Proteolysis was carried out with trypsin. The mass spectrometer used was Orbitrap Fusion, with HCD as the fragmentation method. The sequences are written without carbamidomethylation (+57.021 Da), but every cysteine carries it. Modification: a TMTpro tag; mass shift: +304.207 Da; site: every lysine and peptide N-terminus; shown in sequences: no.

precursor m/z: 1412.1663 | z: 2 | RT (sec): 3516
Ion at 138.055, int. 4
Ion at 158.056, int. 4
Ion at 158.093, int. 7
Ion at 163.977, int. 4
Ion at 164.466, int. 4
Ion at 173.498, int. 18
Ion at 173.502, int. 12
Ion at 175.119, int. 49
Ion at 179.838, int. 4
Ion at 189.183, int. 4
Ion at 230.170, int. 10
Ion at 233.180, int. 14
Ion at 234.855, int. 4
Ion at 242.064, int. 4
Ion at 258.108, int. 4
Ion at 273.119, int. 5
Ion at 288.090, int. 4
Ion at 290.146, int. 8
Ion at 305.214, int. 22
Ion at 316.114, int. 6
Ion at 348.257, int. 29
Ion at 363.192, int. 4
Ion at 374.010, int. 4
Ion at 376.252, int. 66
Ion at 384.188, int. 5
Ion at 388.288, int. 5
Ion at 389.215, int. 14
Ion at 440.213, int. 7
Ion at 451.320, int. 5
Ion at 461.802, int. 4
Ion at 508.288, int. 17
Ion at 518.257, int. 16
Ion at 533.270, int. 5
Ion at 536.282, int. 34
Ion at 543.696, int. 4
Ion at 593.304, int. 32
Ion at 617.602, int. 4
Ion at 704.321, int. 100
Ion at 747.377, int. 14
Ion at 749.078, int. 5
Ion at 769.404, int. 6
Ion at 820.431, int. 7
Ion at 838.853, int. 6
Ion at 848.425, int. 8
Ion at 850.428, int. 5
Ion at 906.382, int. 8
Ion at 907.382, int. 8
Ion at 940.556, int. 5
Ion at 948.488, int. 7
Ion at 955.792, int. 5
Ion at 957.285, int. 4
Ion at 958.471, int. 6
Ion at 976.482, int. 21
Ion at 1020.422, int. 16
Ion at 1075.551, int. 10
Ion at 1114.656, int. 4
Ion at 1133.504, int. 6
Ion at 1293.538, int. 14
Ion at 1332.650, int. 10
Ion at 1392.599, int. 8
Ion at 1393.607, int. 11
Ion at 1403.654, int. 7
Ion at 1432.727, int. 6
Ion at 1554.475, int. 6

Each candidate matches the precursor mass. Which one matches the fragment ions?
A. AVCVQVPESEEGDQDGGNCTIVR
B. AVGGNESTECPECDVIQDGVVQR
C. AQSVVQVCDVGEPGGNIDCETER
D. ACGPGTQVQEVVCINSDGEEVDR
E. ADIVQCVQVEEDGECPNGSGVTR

D, sequence ACGPGTQVQEVVCINSDGEEVDR.

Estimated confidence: high, 99%
Annotated peaks:
y6+	704.321
b1+	376.252
y1+	175.119
b2+	536.282
b3+	593.304
a1+	348.257
intact tag	305.214
b7+	976.482
a2+	508.288
y4+	518.257
y9+	1020.422
y3+	389.215
b5+	747.377
y11+	1293.538
y12+ 13C	1393.607
b8+	1075.551
b10+	1332.650
y2+	290.146
y8+ 13C	907.382
y8+	906.382
b6+	848.425
y12+	1392.599
a7+	948.488
y1-NH3+	158.093
a6+	820.431
precursor-NH3++	1403.654
b7-H2O+	958.471
internal GEE	316.114
y10+	1133.504
y2-NH3+	273.119
internal PGTQ	384.188
internal QE	258.108